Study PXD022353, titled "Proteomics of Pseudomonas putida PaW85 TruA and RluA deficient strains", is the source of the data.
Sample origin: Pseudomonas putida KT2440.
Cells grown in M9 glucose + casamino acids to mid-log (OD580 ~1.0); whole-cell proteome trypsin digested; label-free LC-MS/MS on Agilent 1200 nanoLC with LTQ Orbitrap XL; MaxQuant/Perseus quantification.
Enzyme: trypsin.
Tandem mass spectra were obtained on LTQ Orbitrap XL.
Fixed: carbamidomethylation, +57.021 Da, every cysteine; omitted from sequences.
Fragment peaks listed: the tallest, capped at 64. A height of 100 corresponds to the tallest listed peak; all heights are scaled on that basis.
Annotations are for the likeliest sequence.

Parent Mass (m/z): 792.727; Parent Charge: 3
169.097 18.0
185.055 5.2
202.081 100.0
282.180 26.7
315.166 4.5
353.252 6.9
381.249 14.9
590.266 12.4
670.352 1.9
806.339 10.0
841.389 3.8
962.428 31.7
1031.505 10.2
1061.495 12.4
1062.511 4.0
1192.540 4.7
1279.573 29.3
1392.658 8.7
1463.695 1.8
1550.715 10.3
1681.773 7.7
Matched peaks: 169.097 = int PA, 185.055 = b_2-17, 202.081 = b_2, 282.180 = int IPA, 315.166 = b_3, 381.249 = int PALV, 590.266 = y_4, 806.339 = y_6, 841.389 = y_15(2+), 962.428 = y_8, 1031.505 = y_19(2+), 1061.495 = y_9, 1192.540 = y_10, 1279.573 = y_11, 1392.658 = y_12, 1463.695 = y_13, 1550.715 = y_14, 1681.773 = y_15
Potential peptides:
1) SNIPALVMSAISMVGVTDHYDR (possible, 50%)
2) SNIPAIVMSAISMVGVTDHYDR (possible, 50%)